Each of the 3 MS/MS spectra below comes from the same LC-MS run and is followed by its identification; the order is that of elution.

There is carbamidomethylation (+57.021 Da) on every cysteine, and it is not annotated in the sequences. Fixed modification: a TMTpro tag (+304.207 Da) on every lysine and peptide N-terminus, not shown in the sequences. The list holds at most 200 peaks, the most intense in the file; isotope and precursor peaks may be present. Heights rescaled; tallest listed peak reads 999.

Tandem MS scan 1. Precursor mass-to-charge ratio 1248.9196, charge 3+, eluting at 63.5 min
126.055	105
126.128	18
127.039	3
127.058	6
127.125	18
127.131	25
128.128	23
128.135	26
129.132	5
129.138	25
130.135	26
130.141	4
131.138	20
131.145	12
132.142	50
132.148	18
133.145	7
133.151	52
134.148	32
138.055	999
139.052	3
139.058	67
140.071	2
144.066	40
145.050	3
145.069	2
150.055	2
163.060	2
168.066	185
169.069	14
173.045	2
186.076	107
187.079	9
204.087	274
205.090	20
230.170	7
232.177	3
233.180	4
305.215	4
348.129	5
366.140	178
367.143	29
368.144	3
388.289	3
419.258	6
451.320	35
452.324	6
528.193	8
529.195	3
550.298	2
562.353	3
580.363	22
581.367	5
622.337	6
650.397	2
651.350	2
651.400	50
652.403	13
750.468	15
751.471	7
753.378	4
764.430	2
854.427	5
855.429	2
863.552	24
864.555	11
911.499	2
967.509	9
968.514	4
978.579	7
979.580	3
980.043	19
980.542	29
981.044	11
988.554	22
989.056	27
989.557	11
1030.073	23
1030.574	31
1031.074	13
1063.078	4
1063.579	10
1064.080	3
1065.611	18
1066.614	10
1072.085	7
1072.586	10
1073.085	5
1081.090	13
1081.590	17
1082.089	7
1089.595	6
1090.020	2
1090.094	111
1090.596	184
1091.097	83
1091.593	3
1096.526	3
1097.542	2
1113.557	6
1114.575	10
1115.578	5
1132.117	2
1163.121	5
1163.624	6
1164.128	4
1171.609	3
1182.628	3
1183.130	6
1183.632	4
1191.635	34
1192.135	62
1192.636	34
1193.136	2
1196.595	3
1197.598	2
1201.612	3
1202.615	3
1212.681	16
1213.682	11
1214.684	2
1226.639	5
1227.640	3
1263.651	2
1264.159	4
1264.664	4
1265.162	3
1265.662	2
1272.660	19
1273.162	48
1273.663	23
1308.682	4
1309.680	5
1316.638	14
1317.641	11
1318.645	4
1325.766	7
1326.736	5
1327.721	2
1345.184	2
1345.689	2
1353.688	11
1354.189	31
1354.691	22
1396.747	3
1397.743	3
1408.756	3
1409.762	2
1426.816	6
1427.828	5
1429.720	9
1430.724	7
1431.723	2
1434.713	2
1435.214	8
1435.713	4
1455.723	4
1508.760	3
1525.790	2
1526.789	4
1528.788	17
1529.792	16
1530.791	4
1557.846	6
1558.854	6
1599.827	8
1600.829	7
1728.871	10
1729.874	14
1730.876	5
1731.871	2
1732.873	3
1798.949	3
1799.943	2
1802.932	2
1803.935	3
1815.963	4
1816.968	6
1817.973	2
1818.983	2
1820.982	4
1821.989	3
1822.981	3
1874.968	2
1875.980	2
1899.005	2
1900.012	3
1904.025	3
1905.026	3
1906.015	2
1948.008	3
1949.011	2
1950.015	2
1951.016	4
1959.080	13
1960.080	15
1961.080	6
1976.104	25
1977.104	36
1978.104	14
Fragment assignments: 451.320 (y1 +K), 580.363 (y2 +E), 651.400 (y3 +A), 750.468 (y4 +V), 863.552 (y5 +L), 1065.611 (y7 +SD), 1212.681 (y8 +F), 562.353 (y2-18), 138.055 (ox HexNAc fragment), 144.066 (ox HexNAc fragment), 168.066 (ox HexNAc-2H2O), 186.076 (ox HexNAc-H2O), 204.087 (ox HexNAc), 366.140 (ox HexHexNAc), 988.554 (Y0^2), 1090.094 (Y1^2), 1191.635 (Y2^2), 1272.660 (Y3^2), 1353.688 (Y4^2), 1976.104 (Y0), 305.215 (whole tag), 126.128 (reporter ion), 127.125 (reporter ion), 127.131 (reporter ion), 128.128 (reporter ion), 128.135 (reporter ion), 129.132 (reporter ion), 129.138 (reporter ion), 130.135 (reporter ion), 130.141 (reporter ion), 131.138 (reporter ion), 131.145 (reporter ion), 132.142 (reporter ion), 132.148 (reporter ion), 133.145 (reporter ion), 133.151 (reporter ion), 134.148 (reporter ion), 139.058 (ox HexNAc fragment+i), 145.069 (ox HexNAc fragment+i), 169.069 (ox HexNAc-2H2O+i), 187.079 (ox HexNAc-H2O+i), 205.090 (ox HexNAc+i), 367.143 (ox HexHexNAc+i), 368.144 (ox HexHexNAc+2i), 452.324 (y1+i), 581.367 (y2+i), 652.403 (y3+i), 751.471 (y4+i), 864.555 (y5+i), 989.056 (Y0^2+i), 989.557 (Y0^2+2i), 1066.614 (y7+i), 1090.596 (Y1^2+i), 1091.097 (Y1^2+2i), 1091.593 (Y1^2+3i), 1192.135 (Y2^2+i), 1192.636 (Y2^2+2i), 1193.136 (Y2^2+3i), 1213.682 (y8+i), 1214.684 (y8+2i), 1273.162 (Y3^2+i), 1273.663 (Y3^2+2i), 1354.189 (Y4^2+i), 1354.691 (Y4^2+2i), 1977.104 (Y0+i), 1978.104 (Y0+2i)
Interpretation: NMTLFSDLVAEK, glycosylated (about 1769 Da of glycan, composition uncertain)
Estimated probability: 90%
Could also be: nothing close

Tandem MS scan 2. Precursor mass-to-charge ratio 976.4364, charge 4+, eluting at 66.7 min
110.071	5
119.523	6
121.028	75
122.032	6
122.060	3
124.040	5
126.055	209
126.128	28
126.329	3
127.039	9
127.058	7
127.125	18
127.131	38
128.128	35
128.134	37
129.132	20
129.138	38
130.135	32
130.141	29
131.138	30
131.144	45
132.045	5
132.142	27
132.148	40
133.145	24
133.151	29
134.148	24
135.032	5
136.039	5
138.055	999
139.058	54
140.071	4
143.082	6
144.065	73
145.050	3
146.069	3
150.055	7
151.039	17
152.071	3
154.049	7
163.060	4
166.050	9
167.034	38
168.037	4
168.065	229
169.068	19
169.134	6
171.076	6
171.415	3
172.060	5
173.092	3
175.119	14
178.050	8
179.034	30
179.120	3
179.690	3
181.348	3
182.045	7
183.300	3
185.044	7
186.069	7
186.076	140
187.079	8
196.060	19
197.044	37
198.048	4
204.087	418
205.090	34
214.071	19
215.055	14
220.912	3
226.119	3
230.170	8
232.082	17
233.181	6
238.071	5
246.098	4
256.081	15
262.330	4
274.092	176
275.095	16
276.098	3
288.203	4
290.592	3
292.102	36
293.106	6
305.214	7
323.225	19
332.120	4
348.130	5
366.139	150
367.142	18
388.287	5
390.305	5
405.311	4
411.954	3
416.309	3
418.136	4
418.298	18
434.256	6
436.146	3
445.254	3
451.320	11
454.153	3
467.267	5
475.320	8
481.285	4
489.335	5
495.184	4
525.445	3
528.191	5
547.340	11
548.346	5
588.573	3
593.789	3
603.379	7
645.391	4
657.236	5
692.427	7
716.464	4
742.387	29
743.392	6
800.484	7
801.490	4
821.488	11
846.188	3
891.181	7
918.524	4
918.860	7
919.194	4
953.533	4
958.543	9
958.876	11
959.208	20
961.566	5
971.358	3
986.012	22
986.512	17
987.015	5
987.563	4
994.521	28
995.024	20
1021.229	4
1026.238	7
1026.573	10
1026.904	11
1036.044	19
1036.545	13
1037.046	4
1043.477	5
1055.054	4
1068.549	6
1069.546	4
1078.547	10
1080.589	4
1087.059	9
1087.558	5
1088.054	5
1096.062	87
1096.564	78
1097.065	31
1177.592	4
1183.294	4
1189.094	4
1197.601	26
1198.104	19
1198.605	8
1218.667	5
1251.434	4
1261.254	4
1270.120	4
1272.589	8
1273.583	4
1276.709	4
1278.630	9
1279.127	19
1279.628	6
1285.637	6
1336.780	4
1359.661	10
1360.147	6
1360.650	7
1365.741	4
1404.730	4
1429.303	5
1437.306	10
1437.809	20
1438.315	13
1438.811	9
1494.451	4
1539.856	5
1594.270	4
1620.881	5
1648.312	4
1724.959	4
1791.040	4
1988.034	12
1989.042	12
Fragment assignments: 175.119 (y1 +R), 742.387 (y5), 418.298 (b1 +L), 138.055 (ox HexNAc fragment), 144.065 (ox HexNAc fragment), 168.065 (ox HexNAc-2H2O), 186.076 (ox HexNAc-H2O), 204.087 (ox HexNAc), 274.092 (ox NeuAc-H2O), 292.102 (ox NeuAc), 366.139 (ox HexHexNAc), 994.521 (Y0^2), 1096.062 (Y1^2), 1197.601 (Y2^2), 1359.661 (Y4^2), 1988.034 (Y0), 305.214 (whole tag), 126.128 (reporter ion), 127.125 (reporter ion), 127.131 (reporter ion), 128.128 (reporter ion), 128.134 (reporter ion), 129.132 (reporter ion), 129.138 (reporter ion), 130.135 (reporter ion), 130.141 (reporter ion), 131.138 (reporter ion), 131.144 (reporter ion), 132.142 (reporter ion), 132.148 (reporter ion), 133.145 (reporter ion), 133.151 (reporter ion), 134.148 (reporter ion), 139.058 (ox HexNAc fragment+i), 169.068 (ox HexNAc-2H2O+i), 187.079 (ox HexNAc-H2O+i), 205.090 (ox HexNAc+i), 275.095 (ox NeuAc-H2O+i), 276.098 (ox NeuAc-H2O+2i), 293.106 (ox NeuAc+i), 367.142 (ox HexHexNAc+i), 743.392 (y5+i), 995.024 (Y0^2+i), 1096.564 (Y1^2+i), 1097.065 (Y1^2+2i), 1198.104 (Y2^2+i), 1198.605 (Y2^2+2i), 1989.042 (Y0+i)
Interpretation: LAN[+1913.6770]LTQGEDQYYLR with an M+1 precursor
Estimated probability: 90%
Could also be: nothing close

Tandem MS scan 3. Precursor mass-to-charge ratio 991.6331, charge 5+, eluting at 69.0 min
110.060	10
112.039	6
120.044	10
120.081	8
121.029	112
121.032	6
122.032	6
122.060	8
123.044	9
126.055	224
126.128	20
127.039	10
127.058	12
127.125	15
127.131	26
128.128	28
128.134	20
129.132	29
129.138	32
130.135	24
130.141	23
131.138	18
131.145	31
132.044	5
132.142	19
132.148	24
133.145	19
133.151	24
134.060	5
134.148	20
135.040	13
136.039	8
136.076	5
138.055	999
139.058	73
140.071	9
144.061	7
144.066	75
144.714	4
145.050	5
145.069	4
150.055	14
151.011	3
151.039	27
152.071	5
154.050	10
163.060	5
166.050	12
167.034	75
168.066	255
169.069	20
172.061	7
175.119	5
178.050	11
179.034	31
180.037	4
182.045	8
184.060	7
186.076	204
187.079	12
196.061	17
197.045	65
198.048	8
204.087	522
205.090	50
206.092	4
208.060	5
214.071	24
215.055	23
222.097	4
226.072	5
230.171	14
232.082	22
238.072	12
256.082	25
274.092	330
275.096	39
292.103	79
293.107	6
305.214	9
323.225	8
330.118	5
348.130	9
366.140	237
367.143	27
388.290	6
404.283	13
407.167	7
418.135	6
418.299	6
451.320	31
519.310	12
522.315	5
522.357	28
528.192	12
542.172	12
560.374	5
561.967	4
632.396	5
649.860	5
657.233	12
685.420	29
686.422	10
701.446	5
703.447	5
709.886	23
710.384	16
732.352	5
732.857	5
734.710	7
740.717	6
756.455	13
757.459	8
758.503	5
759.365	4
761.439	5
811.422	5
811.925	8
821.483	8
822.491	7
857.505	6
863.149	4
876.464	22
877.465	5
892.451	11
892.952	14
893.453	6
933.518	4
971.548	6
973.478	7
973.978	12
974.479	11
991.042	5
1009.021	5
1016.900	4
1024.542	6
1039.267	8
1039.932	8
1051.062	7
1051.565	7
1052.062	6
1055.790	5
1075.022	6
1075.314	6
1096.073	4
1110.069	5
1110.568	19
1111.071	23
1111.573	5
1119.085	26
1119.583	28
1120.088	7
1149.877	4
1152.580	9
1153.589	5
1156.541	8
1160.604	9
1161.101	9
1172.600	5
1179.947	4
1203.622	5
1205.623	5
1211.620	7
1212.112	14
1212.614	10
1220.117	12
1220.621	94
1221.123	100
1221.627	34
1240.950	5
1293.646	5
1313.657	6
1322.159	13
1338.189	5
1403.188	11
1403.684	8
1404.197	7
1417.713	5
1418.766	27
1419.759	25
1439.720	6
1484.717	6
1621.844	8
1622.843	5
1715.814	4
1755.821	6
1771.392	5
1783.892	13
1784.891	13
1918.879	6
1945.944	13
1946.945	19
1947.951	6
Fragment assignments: 451.320 (y1 +K), 522.357 (y2 +A), 685.420 (y3 +Y), 756.455 (y4 +A), 404.283 (b1 +V), 519.310 (b2 +D), 876.464 (b5 +LED), 138.055 (ox HexNAc fragment), 144.066 (ox HexNAc fragment), 168.066 (ox HexNAc-2H2O), 186.076 (ox HexNAc-H2O), 204.087 (ox HexNAc), 274.092 (ox NeuAc-H2O), 292.103 (ox NeuAc), 366.140 (ox HexHexNAc), 528.192 (ox Hex2HexNAc), 657.233 (ox HexHexNAcNeuAc), 1119.085 (Y0^2), 1220.621 (Y1^2), 1322.159 (Y2^2), 1403.188 (Y3^2), 305.214 (whole tag), 126.128 (reporter ion), 127.125 (reporter ion), 127.131 (reporter ion), 128.128 (reporter ion), 128.134 (reporter ion), 129.132 (reporter ion), 129.138 (reporter ion), 130.135 (reporter ion), 130.141 (reporter ion), 131.138 (reporter ion), 131.145 (reporter ion), 132.142 (reporter ion), 132.148 (reporter ion), 133.145 (reporter ion), 133.151 (reporter ion), 134.148 (reporter ion), 139.058 (ox HexNAc fragment+i), 145.069 (ox HexNAc fragment+i), 169.069 (ox HexNAc-2H2O+i), 187.079 (ox HexNAc-H2O+i), 205.090 (ox HexNAc+i), 206.092 (ox HexNAc+2i), 275.096 (ox NeuAc-H2O+i), 293.107 (ox NeuAc+i), 367.143 (ox HexHexNAc+i), 686.422 (y3+i), 757.459 (y4+i), 877.465 (b5+i), 1119.583 (Y0^2+i), 1120.088 (Y0^2+2i), 1221.123 (Y1^2+i), 1221.627 (Y1^2+2i), 1403.684 (Y3^2+i), 1404.197 (Y3^2+2i)
Interpretation: VDLEDFENNTAYAK carrying about 2717 Da of N-glycan of unsettled composition
Estimated probability: 90%
Could also be: nothing close

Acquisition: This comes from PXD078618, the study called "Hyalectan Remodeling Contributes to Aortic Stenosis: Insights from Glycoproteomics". Source species: Homo sapiens. The sample: material: aortic valve leaflet; extract: guanidine HCl extract, glycopeptide enriched (HILIC-Z); multiplexed groups: control valve, noncalcified and calcified regions of diseased valve, pooled reference. The peptides come from proteins digested with trypsin. Instrument = Orbitrap Ascend; fragmentation = HCD.